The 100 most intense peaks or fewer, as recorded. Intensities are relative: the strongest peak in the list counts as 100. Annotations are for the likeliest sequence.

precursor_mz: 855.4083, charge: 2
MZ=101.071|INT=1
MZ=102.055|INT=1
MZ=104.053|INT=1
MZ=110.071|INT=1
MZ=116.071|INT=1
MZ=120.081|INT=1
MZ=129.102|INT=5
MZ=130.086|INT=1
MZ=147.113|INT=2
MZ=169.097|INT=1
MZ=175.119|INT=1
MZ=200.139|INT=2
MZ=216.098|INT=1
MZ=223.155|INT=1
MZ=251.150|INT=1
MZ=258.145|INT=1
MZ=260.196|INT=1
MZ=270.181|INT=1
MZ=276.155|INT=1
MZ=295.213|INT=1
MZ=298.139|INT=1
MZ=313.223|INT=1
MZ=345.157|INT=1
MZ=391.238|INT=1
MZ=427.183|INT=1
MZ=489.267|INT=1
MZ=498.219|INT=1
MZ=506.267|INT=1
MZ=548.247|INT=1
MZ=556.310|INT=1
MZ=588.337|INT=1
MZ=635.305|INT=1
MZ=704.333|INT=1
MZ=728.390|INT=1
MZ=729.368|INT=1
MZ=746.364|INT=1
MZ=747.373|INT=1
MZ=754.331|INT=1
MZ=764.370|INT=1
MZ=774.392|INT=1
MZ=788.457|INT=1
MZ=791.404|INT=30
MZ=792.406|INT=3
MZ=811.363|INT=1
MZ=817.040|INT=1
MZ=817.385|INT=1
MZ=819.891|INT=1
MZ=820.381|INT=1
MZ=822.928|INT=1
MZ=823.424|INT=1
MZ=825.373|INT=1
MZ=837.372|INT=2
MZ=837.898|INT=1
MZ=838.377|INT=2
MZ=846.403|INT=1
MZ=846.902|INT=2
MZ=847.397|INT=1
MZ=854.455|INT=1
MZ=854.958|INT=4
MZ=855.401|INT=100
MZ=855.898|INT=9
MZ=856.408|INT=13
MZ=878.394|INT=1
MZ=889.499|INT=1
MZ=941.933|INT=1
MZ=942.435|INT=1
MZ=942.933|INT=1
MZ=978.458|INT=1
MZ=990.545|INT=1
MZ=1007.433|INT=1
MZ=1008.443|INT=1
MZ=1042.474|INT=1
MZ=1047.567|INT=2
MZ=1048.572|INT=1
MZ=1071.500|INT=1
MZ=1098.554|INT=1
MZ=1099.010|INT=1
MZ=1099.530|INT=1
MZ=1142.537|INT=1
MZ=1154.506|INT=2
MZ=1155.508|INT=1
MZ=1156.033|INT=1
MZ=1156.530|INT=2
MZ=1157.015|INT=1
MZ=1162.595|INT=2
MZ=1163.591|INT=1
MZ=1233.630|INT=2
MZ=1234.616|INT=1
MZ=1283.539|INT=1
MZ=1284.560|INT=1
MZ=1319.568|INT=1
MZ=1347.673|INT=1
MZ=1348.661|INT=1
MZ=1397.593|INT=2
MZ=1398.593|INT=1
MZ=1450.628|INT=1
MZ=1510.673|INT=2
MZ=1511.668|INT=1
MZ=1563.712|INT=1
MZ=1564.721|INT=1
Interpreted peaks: y_1 +K 147.11, y_2 +L 260.20, y_3 +M 391.24, y_4 +D 506.27, y_5 +E 635.31, y_7 +NE 878.39, y_8 +E 1007.43, y_9 +F 1154.51, y_10 +E 1283.54, y_11 +N 1397.59, y_12 +L 1510.67, y_13^2 +K 819.89, b_2 +AK 200.14, b_3 +L 313.22, b_5 +NE 556.31, b_11 1319.57, b_12 +M 1450.63, b_13 +L 1563.71, y_1-18 129.10, y_1-17 130.09, y_13-17^2 811.36, b_3-18 295.21, prec-18^2 846.40, prec-17^2 846.90, imm E 102.06, imm M 104.05, imm F 120.08, prec-17^2+i 847.40, y_8+i 1008.44, y_9+i 1155.51, y_11+i 1398.59, y_12+i 1511.67, b_13+i 1564.72
Candidates:
1. AKLNEFENEEDMLK (confident)
Mods: none | Monoisotopic mass: 1708.7978 Da | Precursor mass error: +2.5 ppm | Backbone bonds with an ion: 12 of 13 | Measured neutral mass: 1708.802 Da

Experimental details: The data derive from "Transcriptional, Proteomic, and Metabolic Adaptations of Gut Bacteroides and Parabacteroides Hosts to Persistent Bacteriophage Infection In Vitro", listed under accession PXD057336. The study asks how gut Bacteroides and Parabacteroides hosts adapt to persistent phage infection (crAss-like and other phages), allowing phage and host to coexist. Four phage-host pairs were serially co-cultured with phage, or without phage as controls, for 5 days in FAB medium, with 4 biological replicates each. Cell pellets and culture supernatants were collected at mid-log phase on day 5 for proteomics. Proteolytic enzyme: trypsin. The peptide ions were fragmented by HCD; the mass spectrometer was Orbitrap Exploris 480.